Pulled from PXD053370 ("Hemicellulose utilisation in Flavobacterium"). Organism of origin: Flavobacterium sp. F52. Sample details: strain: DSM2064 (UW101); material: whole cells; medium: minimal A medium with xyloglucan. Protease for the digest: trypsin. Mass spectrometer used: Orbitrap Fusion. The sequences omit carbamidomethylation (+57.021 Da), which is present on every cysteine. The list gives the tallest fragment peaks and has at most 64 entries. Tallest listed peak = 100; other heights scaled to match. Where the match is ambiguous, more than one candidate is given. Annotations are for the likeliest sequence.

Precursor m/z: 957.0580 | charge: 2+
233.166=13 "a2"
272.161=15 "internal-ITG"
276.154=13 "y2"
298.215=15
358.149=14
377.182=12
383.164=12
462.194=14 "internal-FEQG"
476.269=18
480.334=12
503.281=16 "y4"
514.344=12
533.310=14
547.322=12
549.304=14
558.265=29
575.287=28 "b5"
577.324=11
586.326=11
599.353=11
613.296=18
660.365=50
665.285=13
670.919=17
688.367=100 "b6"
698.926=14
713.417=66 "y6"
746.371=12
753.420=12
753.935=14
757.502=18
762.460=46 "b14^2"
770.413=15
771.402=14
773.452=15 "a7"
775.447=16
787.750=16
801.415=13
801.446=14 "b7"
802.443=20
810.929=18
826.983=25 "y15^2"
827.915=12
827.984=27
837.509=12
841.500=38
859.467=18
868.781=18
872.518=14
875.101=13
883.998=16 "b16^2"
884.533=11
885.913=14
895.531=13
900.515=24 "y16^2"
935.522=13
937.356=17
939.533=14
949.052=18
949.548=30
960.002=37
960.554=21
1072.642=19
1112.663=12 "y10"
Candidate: LFEQGIITGIKPILNEK [near certain, 99%]
Molecular formula: C89H149N21O25 | Precursor error: -1.0 ppm | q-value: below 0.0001 | Order taken from the database: E3-G5, T8-K11, P12-I13